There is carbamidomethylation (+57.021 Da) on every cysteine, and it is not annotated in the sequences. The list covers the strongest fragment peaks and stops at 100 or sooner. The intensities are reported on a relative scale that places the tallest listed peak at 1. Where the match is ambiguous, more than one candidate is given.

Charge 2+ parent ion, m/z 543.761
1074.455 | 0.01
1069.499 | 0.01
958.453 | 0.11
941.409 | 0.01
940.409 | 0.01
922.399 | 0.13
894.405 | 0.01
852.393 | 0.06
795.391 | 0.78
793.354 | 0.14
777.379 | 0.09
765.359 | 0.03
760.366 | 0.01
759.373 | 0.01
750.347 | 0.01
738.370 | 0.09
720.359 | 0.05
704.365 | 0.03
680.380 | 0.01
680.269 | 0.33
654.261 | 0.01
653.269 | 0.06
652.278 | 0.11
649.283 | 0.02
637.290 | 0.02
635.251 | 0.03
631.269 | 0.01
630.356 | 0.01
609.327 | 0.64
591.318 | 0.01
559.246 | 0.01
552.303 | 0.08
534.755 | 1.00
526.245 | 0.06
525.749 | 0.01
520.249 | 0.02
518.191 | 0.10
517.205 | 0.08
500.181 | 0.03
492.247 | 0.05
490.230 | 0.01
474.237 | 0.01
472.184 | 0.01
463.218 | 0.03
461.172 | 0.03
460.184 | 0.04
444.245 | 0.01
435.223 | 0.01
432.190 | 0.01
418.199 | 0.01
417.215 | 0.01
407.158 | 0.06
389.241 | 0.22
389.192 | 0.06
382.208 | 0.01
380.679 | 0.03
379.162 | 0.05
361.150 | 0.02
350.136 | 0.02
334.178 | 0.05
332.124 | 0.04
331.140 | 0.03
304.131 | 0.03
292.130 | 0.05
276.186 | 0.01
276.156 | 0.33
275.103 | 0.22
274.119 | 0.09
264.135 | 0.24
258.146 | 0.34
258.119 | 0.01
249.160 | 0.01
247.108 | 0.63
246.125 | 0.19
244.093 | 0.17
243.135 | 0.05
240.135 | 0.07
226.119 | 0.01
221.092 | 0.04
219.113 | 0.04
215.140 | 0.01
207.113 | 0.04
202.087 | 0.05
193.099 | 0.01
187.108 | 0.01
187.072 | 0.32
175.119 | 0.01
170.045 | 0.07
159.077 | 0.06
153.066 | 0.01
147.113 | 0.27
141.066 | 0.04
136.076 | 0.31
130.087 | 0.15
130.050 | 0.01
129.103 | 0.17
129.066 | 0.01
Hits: {"QYGEGYIEK": 0.99}
Mods: none
Molecular formula: C49H71N11O17
Theoretical neutral mass: 1085.5029 Da
Protein's organism: Homo sapiens
Order not shown by the fragments: none
Ion assignments: 129.103 -> y1-H2O; 130.087 -> y1-NH3; 136.076 -> imm(Y); 147.113 -> y1; 159.077 -> int. GE-CO; 187.072 -> int. GE; 193.099 -> int. YG-CO; 215.140 -> int. IE-CO; 221.092 -> int. YG; 243.135 -> int. IE; 244.093 -> int. GEG; 258.146 -> y2-H2O; 264.135 -> a2; 274.119 -> b2-H2O; 275.103 -> b2-NH3; 276.156 -> y2; 292.130 -> b2; 331.140 -> b3-H2O; 332.124 -> b3-NH3; 334.178 -> int. GYI; 350.136 -> int. YGE; 389.192 -> y7-H2O++; 389.241 -> y3; 407.158 -> int. YGEG; 460.184 -> b4-H2O; 461.172 -> b4-NH3; 463.218 -> int. EGYI; 517.205 -> b5-H2O; 518.191 -> b5-NH3; 534.755 -> p-H2O++; 552.303 -> y4; 591.318 -> y5-H2O; 609.327 -> y5; 680.269 -> b6-H2O; 720.359 -> y6-H2O; 738.370 -> y6; 777.379 -> y7-H2O; 793.354 -> b7-H2O; 795.391 -> y7; 922.399 -> b8-H2O; 940.409 -> b8; 941.409 -> b8 13C; 958.453 -> y8

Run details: Taxonomy: Homo sapiens. Precursor fragmentation: HCD.